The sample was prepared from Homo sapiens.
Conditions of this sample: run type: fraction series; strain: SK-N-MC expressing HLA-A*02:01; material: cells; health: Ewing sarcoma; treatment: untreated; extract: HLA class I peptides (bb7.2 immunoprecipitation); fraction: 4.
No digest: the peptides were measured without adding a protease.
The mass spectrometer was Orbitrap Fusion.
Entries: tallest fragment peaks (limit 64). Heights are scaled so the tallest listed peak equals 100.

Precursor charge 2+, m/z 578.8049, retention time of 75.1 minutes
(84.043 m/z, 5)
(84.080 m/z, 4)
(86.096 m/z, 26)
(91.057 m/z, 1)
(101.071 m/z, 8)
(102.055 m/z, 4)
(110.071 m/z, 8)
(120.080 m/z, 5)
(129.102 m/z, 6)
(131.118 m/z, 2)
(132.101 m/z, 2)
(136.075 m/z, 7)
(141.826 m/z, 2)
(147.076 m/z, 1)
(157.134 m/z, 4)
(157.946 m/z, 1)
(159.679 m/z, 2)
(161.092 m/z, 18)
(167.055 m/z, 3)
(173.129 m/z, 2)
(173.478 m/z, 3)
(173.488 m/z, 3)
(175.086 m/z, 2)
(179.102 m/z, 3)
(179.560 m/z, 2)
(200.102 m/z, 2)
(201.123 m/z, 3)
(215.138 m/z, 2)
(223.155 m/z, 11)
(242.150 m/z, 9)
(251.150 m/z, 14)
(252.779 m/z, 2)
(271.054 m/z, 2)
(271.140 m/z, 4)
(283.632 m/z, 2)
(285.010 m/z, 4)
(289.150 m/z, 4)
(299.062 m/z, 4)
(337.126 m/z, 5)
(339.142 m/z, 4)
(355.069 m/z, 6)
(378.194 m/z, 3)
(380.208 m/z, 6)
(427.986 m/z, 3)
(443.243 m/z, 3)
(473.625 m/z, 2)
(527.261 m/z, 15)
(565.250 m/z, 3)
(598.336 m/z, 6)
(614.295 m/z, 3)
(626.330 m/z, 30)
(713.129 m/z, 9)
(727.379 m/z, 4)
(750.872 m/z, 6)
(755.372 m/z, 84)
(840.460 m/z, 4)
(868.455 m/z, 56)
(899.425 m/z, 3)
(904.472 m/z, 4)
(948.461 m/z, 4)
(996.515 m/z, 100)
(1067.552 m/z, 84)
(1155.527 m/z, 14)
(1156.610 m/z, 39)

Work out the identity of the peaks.
mz,ion
84.043,immonium E-H2O
86.096,immonium L/I
101.071,immonium Q
102.055,immonium E
110.071,immonium H
120.080,immonium F
161.092,y2
200.102,internal QA
223.155,a2
242.150,internal LQ
251.150,b2
271.140,y3-H2O
289.150,y3
378.194,b6²⁺
380.208,b3-H2O
527.261,b4
598.336,a5
626.330,b5
727.379,a6
755.372,b6
840.460,a7
868.455,b7
996.515,b8
1067.552,b9

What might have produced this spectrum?
HLFEVELQAA
How sure: secure
Runners-up: none

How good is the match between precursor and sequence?
Expected m/z 578.8035; deviation +2.4 ppm.

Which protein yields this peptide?
Serine/threonine-protein kinase 11-interacting protein (STK11IP, Q8N1F8), residues 565 to 574.